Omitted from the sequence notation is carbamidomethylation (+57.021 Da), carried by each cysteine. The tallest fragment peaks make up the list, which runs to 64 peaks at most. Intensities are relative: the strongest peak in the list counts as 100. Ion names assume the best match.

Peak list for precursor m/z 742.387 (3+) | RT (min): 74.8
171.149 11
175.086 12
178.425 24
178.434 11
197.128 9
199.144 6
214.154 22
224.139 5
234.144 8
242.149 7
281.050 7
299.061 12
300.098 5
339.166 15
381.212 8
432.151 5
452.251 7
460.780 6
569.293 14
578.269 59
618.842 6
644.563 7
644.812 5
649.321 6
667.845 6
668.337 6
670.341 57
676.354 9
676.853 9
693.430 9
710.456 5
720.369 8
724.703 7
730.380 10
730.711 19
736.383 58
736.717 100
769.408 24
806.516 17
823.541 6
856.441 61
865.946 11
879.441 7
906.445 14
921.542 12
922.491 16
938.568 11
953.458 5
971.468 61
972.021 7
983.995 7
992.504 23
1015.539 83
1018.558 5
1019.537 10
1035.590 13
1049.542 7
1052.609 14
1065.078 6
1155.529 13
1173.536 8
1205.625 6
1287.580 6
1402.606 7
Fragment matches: 234.144: y(2) +SK; 381.212: y(3) +F; 569.293: y(5) +ST; 670.341: y(6) +T; 769.408: y(7) +V; 856.441: y(8) +S; 971.468: y(9) +D; 1173.536: y(10) +W(ox); 1287.580: y(11) +N; 1402.606: y(12) +D; 992.504: y(17) 2+; 242.149: b(2) +QL; 710.456: b(6); 823.541: b(7) +L; 938.568: b(8) +D; 1052.609: b(9) +N; 953.458: y(9)-H2O; 1155.529: y(10)-H2O; 578.269: y(10)-H2O 2+; 983.995: y(17)-NH3 2+; 224.139: b(2)-H2O; 339.166: b(3)-NH3; 452.251: b(4)-NH3; 693.430: b(6)-NH3; 806.516: b(7)-NH3; 921.542: b(8)-NH3; 460.780: b(8)-H2O 2+; 1035.590: b(9)-NH3; 618.842: b(10)-H2O 2+; 676.354: b(11)-H2O 2+; 214.154: a(2); 736.383: precursor-H2O 3+; 736.717: precursor-NH3 3+; 432.151: DNW(ox) internal; 676.853: b(11)-H2O 2+ iso1
Peptide call: QLNLKLLDNW(ox)DSVTSTFSK (probable, 90%)
Explained intensity: 67%
Bonds covered: 12 of 18
Protein: Apolipoprotein A-I (APOA1, P02647)
Neutral mass: 2224.139 Da
Order not fixed by the main ion series: Q1-L2, N3-L6, S15-T16, S18-K19

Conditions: Organism of origin: Homo sapiens. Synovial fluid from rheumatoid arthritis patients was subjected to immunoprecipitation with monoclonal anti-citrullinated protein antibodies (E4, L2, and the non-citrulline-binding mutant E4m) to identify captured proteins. Proteins were proteolysed with trypsin. Precursors were fragmented using HCD; instrument: Orbitrap Fusion Lumos.